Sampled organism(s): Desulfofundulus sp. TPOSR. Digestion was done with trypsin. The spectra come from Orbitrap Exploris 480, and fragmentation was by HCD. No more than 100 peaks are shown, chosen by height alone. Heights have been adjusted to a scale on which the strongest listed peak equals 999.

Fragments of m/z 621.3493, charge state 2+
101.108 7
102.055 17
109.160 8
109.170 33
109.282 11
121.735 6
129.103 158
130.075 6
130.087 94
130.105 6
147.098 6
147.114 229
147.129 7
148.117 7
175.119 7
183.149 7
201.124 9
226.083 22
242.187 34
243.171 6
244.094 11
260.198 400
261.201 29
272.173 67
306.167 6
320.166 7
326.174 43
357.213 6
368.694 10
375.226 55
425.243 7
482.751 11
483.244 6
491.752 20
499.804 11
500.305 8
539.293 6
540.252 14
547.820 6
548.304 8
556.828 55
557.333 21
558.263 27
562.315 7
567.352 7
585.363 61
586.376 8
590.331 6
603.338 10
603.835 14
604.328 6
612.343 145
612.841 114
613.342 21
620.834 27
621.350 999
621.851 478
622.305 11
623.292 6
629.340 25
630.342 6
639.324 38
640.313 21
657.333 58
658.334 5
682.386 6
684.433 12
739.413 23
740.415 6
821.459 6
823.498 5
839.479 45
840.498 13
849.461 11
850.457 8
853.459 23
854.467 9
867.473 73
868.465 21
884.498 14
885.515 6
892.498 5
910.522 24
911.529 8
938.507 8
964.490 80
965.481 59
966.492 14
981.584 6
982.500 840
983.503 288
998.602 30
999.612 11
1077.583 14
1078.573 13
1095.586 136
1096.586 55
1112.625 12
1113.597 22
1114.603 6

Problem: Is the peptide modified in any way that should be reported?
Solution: None.

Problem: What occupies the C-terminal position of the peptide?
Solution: Lysine, K.

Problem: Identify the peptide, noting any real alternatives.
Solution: {"ENGTRVPIDLK": "99%"}

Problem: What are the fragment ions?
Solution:
- 101.108: Imm-K
- 102.055: a1
- 129.103: y1-H2O
- 130.087: y1-NH3
- 130.105: y1-H2O+i
- 147.114: y1
- 148.117: y1+i
- 226.083: b2-H2O
- 242.187: y2-H2O
- 243.171: y2-NH3
- 244.094: b2
- 260.198: y2
- 261.201: y2+i
- 320.166: b6-H2O(2+)
- 326.174: int PID
- 357.213: y3-H2O
- 368.694: b7-H2O(2+)
- 375.226: y3
- 425.243: int VPID
- 482.751: b9-H2O(2+)
- 483.244: b9-NH3(2+)
- 491.752: b9(2+)
- 499.804: y9(2+)
- 500.305: y9(2+)+i
- 539.293: b10-H2O(2+)
- 540.252: b5-H2O
- 547.820: y10-H2O(2+)
- 556.828: y10(2+)
- 557.333: y10(2+)+i
- 558.263: b5
- 567.352: y5-H2O
- 585.363: y5
- 612.343: parent-H2O(2+)
- 612.841: parent-H2O(2+)+i
- 613.342: parent-H2O(2+)+2i
- 621.350: parent(2+)
- 621.851: parent(2+)+i
- 629.340: a6
- 630.342: a6+i
- 639.324: b6-H2O
- 640.313: b6-NH3
- 657.333: b6
- 658.334: b6+i
- 684.433: y6
- 839.479: a8
- 849.461: b8-H2O
- 850.457: b8-H2O+i
- 867.473: b8
- 964.490: b9-H2O
- 965.481: b9-NH3
- 966.492: b9-NH3+i
- 981.584: y9-NH3
- 982.500: b9
- 983.503: b9+i
- 998.602: y9
- 999.612: y9+i
- 1077.583: b10-H2O
- 1095.586: b10
- 1096.586: b10+i

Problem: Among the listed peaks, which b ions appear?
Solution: b2, b5, b6, b8, b9 and b10.